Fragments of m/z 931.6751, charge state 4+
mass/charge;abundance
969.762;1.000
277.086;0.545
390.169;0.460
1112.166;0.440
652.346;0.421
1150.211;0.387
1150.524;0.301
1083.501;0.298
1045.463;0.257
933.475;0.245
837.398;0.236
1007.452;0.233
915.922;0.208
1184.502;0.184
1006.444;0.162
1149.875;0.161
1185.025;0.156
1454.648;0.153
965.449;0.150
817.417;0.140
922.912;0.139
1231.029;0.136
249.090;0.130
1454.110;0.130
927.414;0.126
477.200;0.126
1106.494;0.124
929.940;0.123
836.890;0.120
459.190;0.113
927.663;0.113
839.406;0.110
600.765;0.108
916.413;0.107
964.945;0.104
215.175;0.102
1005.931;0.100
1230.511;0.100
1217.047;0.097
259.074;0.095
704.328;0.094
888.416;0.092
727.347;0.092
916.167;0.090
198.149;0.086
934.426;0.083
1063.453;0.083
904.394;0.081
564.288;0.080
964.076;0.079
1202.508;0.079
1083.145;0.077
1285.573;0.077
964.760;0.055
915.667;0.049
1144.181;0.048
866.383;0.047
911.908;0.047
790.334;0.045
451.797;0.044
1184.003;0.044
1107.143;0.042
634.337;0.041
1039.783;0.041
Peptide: M[+15.9949]ELSLNIPVNHGPQEESC[+57.0215]GSSQLHENSGSPETSR (prob. 90%)
PTMs: oxidation on M1 and carbamidomethylation on C18; Molecular formula: C150H239N47O60S2; Backbone bonds with an ion: 13 of 33; Protein: Receptor-interacting serine/threonine-protein kinase 2 (RIPK2, O43353); Protein positions: 329-362; Precursor neutral mass: 3722.671 Da; Order not fixed by the main ion series: M1-E2, P8-V9, G12-C18, G19-L23, N26-R34
Assigned peaks: 249.090 = a2, 259.074 = b2-H2O, 277.086 = b2, 390.169 = b3, 459.190 = b4-H2O, 477.200 = b4, 600.765 = y11++, 704.328 = b6, 817.417 = b7, 836.890 = y16++, 837.398 = y16++ isotope, 866.383 = y24+++, 904.394 = y25+++, 915.667 = p-CH4SO++++, 916.413 = y9-H2O, 927.414 = p-NH3++++, 927.663 = p-NH3++++ isotope, 934.426 = y9, 969.762 = y27+++, 1007.452 = y28+++, 1045.463 = y29+++, 1063.453 = y10, 1083.145 = y30+++, 1112.166 = y31+++, 1149.875 = y32+++, 1150.211 = y32+++ isotope, 1230.511 = y23++, 1454.110 = y27++

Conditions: The sample under study is from Homo sapiens. Recorded for this sample: extract: multidrug inhibitor bead kinase enrichment; method: 2 m monolithic silica-C18 column, Q Exactive. The protease used was trypsin. Fragment ions were generated by HCD.